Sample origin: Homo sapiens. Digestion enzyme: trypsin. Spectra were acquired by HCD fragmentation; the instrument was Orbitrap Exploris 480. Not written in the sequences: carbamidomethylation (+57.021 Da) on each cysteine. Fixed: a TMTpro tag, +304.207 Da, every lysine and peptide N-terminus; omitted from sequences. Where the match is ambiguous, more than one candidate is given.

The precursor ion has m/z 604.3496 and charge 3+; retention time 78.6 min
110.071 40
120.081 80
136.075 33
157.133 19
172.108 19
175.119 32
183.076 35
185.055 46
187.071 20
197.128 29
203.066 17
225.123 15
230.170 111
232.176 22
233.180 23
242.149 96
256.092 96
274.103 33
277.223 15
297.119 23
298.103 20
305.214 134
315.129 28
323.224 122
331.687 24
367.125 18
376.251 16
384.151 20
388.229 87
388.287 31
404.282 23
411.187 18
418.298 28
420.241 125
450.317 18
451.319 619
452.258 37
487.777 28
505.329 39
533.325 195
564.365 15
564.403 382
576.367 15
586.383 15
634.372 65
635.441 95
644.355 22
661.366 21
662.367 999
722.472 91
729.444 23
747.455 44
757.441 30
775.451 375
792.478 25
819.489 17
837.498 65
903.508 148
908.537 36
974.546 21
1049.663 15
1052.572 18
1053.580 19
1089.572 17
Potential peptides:
* DLELQADSAIK 0.99
Molecular formula: C67[13C]14H137N15[15N]4O26 | Theoretical neutral mass: 1810.0333 Da | Precursor error: -3.5 ppm | Intensity explained: 77% | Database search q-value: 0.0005 | Taxon: Homo sapiens | Measured neutral mass: 1810.027 Da | Order taken from the database: none
Assignments: 185.055 (internal DS-H2O); 187.071 (internal AD); 203.066 (internal DS); 242.149 (internal LQ); 256.092 (internal ADS-H2O); 274.103 (internal ADS); 305.214 (tag ion); 315.129 (internal QAD); 420.241 (b(1)); 451.319 (y(1)); 505.329 (a(2)); 533.325 (b(2)); 564.403 (y(2)); 634.372 (a(3)); 635.441 (y(3)); 644.355 (b(3)-H2O); 662.367 (b(3)); 722.472 (y(4)); 747.455 (a(4)); 757.441 (b(4)-H2O); 775.451 (b(4)); 819.489 (y(5)-H2O); 837.498 (y(5)); 903.508 (b(5)); 908.537 (y(6)); 974.546 (b(6)); 1089.572 (b(7))